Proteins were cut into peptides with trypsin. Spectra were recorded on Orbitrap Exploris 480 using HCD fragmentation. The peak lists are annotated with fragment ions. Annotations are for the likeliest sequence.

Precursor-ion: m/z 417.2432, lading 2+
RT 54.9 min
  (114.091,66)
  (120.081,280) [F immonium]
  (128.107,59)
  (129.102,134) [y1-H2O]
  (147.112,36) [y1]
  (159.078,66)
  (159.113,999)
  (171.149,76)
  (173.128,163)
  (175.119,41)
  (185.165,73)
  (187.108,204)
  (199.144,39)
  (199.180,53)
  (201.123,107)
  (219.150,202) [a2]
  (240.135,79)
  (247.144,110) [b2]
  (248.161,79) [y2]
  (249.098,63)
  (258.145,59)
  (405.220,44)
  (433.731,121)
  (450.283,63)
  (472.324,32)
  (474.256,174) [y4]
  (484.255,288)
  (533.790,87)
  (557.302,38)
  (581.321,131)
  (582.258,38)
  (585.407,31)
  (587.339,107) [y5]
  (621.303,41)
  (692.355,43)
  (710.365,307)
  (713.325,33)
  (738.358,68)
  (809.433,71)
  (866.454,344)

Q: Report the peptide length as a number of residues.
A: 7 residues in total.

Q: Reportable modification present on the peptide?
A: No reportable modification.

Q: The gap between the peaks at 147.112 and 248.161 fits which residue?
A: gap=101.049; residue=threonine (T); residue mass=101.048

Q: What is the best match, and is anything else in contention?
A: FVIPETK [very strong]
Further peaks fit a co-eluting peptide: SVVTGVEMFRK/3 at m/z 418.23, with b2 187.108, y3 450.283, y4 581.321, y5 710.365, y6 809.433, y7 866.454